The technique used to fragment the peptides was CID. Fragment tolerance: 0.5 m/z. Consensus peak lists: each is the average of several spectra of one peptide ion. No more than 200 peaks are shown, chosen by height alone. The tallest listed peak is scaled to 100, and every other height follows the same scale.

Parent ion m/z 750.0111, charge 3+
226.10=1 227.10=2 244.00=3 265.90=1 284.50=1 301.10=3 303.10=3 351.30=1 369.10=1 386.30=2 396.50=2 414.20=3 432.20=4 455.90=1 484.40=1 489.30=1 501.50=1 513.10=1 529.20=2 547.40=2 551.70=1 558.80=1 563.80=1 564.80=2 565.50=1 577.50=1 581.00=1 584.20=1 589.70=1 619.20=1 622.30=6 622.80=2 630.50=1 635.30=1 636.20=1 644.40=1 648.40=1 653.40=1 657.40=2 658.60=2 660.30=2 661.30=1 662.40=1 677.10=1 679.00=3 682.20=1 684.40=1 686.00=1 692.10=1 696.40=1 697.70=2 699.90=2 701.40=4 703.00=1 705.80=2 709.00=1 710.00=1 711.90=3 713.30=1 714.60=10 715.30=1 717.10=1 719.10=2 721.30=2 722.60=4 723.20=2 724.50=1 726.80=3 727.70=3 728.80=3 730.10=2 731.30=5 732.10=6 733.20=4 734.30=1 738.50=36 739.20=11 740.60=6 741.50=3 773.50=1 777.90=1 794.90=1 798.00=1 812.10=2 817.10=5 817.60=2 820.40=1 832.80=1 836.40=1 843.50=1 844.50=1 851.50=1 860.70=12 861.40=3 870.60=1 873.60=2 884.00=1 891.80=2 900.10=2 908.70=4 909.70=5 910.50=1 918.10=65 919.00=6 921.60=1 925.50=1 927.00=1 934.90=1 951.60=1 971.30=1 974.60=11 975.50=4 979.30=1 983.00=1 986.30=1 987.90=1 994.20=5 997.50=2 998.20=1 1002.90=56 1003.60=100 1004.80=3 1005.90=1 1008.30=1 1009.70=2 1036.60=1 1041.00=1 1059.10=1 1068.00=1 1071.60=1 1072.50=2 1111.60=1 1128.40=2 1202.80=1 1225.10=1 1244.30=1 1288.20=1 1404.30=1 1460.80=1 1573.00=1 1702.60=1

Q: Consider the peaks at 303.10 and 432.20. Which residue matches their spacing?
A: A residue mass of 129.04, that of glutamate (E), matches the observed gap of 129.10.

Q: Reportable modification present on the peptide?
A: No reportable modification.

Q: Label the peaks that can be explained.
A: [(244.00, "b2"), (301.10, "b3"), (303.10, "y2"), (432.20, "y3"), (547.40, "y4"), (564.80, "y9^2+"), (622.30, "y10^2+"), (660.30, "y5"), (661.30, "y5 isotope"), (679.00, "y11^2+"), (711.90, "y18^3+"), (738.50, "b13^2+"), (817.10, "y13^2+"), (860.70, "y14^2+"), (918.10, "y15^2+"), (974.60, "y16^2+"), (997.50, "y8"), (1002.90, "y17^2+")]

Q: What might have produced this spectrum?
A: DQGIDSEFIDMSHIIDEQR (confidence 0.99)